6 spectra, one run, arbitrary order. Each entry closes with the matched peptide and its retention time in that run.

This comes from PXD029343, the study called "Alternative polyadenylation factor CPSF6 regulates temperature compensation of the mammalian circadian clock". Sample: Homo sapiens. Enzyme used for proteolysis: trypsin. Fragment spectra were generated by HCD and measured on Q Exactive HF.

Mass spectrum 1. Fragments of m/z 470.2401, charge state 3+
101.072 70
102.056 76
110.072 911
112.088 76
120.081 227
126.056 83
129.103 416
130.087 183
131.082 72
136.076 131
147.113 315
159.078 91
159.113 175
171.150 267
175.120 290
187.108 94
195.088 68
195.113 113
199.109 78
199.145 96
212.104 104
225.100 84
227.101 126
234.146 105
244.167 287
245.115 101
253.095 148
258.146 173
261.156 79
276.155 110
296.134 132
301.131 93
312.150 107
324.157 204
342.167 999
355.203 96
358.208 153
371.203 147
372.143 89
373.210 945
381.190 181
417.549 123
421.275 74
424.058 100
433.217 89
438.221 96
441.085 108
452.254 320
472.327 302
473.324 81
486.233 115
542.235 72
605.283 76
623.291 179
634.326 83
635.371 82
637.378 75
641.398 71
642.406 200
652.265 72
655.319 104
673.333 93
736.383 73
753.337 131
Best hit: TGHYTLIHDHSK
Certainty: 0.99
Other possibilities: n/a
Annotated peaks:
mz,ion
147.113,y1
234.146,y2
371.203,y3
486.233,y4
623.291,y5
312.150,y5++
736.383,y6
417.549,y10+++
159.078,b2
296.134,b3
673.333,b6
129.103,y1-H2O
130.087,y1-NH3
605.283,y5-H2O
542.235,b5-H2O
655.319,b6-H2O
131.082,a2
110.072,immonium H
136.076,immonium Y
RT (min): 11.2

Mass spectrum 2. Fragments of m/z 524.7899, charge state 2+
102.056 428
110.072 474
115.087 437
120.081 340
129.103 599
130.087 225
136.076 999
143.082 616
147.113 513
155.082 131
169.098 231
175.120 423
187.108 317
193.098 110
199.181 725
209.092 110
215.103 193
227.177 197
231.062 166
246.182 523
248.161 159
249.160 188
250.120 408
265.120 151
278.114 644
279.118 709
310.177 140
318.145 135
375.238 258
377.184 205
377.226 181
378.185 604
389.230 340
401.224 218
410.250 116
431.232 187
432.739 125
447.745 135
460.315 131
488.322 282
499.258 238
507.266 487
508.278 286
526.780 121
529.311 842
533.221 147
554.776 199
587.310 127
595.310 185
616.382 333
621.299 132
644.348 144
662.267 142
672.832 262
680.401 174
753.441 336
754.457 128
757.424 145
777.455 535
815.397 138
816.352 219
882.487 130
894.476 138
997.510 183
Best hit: AAEPGYLVTK
Certainty: 0.99
Other possibilities: n/a
Annotated peaks:
mz,ion
147.113,y1
248.161,y2
460.315,y4
680.401,y6
777.455,y7
389.230,y7++
143.082,b2
129.103,y1-H2O
130.087,y1-NH3
115.087,a2
318.145,int. PGY
431.232,int. PGYL
102.056,immonium E
136.076,immonium Y
RT (min): 35.1

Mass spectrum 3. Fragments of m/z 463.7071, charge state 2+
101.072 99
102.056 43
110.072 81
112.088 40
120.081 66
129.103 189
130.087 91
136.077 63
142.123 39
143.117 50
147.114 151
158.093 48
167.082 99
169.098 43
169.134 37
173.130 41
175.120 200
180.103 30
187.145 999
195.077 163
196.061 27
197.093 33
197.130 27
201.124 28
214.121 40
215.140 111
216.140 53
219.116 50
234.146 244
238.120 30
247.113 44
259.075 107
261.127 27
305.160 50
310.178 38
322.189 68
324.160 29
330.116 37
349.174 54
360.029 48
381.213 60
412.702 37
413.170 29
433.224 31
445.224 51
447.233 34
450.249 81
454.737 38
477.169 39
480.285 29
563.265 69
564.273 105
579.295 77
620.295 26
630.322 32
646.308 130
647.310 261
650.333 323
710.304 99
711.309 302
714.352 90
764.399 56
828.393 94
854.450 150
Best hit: EM[Oxidation]AEQFR
Certainty: 0.99
Other possibilities: n/a
Annotated peaks:
mz,ion
175.120,y1
322.189,y2
450.249,y3
579.295,y4
650.333,y5
477.169,b4
158.093,y1-NH3
305.160,y2-NH3
433.224,y3-NH3
259.075,b2-H2O
330.116,b3-H2O
413.170,b4-CH4SO
102.056,a1
101.072,immonium Q
112.088,immonium R-NH3
120.081,immonium F
RT (min): 14.2

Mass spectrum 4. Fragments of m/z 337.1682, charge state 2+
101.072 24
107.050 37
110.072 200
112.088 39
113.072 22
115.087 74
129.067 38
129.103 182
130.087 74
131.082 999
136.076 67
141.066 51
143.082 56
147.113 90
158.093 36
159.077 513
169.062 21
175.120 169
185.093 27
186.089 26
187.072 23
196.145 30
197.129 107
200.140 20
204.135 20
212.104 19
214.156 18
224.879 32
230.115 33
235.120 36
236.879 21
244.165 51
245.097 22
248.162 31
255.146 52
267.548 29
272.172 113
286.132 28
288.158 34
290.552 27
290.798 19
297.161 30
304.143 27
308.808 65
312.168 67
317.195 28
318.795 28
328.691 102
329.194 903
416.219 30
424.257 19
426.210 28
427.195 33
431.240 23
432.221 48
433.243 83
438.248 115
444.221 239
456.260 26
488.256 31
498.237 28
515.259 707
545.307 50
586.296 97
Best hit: SAADGPR
Certainty: 0.99
Other possibilities: n/a
Annotated peaks:
mz,ion
175.120,y1
272.172,y2
329.194,y3
444.221,y4
515.259,y5
586.296,y6
159.077,b2
230.115,b3
158.093,y1-NH3
255.146,y2-NH3
312.168,y3-NH3
426.210,y4-H2O
427.195,y4-NH3
498.237,y5-NH3
141.066,b2-H2O
212.104,b3-H2O
131.082,a2
115.087,int. AA-CO
143.082,int. AA
187.072,int. AD
112.088,immonium R-NH3
RT (min): 3.8

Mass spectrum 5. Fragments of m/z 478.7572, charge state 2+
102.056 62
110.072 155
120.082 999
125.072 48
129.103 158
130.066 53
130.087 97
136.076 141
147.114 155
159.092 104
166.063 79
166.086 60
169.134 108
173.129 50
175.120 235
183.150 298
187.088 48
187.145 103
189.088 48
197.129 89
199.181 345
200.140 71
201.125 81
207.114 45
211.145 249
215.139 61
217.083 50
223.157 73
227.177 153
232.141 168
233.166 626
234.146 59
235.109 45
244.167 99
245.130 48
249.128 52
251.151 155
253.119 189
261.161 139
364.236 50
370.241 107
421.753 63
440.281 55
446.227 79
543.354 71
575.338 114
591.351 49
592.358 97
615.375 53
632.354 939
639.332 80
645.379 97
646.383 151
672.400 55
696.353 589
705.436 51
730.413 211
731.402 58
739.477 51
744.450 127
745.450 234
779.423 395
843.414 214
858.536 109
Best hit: IFGGFLM[Oxidation]R
Certainty: 0.99
Other possibilities: n/a
Annotated peaks:
mz,ion
175.120,y1
639.332,y5
696.353,y6
843.414,y7
261.161,b2
632.354,y6-CH4SO
779.423,y7-CH4SO
233.166,a2
120.082,immonium F
RT (min): 66.7

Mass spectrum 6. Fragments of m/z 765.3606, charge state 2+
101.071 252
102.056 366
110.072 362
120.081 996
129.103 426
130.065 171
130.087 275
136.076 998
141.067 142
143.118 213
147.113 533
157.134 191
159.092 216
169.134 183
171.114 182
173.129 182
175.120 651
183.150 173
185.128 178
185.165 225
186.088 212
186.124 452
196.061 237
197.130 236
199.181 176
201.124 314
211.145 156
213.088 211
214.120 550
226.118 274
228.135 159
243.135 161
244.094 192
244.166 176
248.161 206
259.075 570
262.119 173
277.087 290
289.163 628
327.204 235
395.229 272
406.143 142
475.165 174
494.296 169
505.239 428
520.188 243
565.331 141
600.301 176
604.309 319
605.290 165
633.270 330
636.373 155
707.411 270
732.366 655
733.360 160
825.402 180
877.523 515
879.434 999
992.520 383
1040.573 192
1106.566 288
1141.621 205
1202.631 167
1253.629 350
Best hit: EM[Oxidation]FNLFQVTDNR
Certainty: 0.99
Other possibilities: n/a
Annotated peaks:
mz,ion
175.120,y1
289.163,y2
505.239,y4
604.309,y5
732.366,y6
879.434,y7
992.520,y8
1106.566,y9
1253.629,y10
277.087,b2
213.088,b2-CH4SO
259.075,b2-H2O
406.143,b3-H2O
520.188,b4-H2O
633.270,b5-H2O
102.056,a1
733.360,p-CH4SO++
101.071,immonium Q
120.081,immonium F
RT (min): 77.3